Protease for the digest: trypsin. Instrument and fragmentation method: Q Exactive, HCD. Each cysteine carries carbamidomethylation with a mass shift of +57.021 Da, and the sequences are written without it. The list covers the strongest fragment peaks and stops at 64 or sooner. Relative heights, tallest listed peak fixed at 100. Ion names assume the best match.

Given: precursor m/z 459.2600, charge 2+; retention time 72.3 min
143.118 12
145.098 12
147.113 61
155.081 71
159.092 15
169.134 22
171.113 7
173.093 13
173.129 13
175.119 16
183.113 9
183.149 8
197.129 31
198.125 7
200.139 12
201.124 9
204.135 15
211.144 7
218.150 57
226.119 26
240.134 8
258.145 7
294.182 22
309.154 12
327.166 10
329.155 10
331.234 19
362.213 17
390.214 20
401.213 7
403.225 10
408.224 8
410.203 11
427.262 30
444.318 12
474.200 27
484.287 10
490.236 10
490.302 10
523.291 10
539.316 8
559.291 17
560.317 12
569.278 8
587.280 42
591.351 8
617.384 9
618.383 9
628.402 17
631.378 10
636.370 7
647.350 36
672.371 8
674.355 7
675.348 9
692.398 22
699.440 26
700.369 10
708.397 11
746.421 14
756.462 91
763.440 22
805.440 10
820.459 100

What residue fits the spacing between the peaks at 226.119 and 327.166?
Subtraction gives 101.047, which matches the residue mass of threonine (T) (101.048).

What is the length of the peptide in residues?
The peptide is 9 residues long.

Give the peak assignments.
820.459 = y8, 756.462 = y8-CH4SO, 155.081 = b2, 147.113 = y1, 218.150 = y2, 587.280 = b6, 427.262 = precursor-CH4SO++, 474.200 = b5, 226.119 = b3, 699.440 = y7-CH4SO, 763.440 = y7, 692.398 = y6, 331.234 = y3, 628.402 = y6-CH4SO, 559.291 = a6, 173.093 = internal-AT, 200.139 = y2-H2O, 309.154 = b4-H2O, 444.318 = y4, 145.098 = internal-AT-CO, 410.203 = b5-CH4SO, 327.166 = b4, 700.369 = b7, 523.291 = b6-CH4SO, 201.124 = y2-NH3, 569.278 = b6-H2O, 672.371 = a7, 591.351 = y5, 198.125 = a3, 636.370 = b7-CH4SO

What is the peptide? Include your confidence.
#1 PGATM(ox)LLAK (prob. 0.99)

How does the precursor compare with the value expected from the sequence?
The calculated m/z equals 459.2599; accordingly, the error equals +0.3 ppm.

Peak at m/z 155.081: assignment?
The ion b2 gives the peak at m/z 155.081; it corresponds to the first 2 residues (PG), charge 1+.

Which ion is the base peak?
The identity of the m/z 820.459 peak is y8: the last 8 residues (GATMLLAK), charge 1+.

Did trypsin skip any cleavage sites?
No site was missed.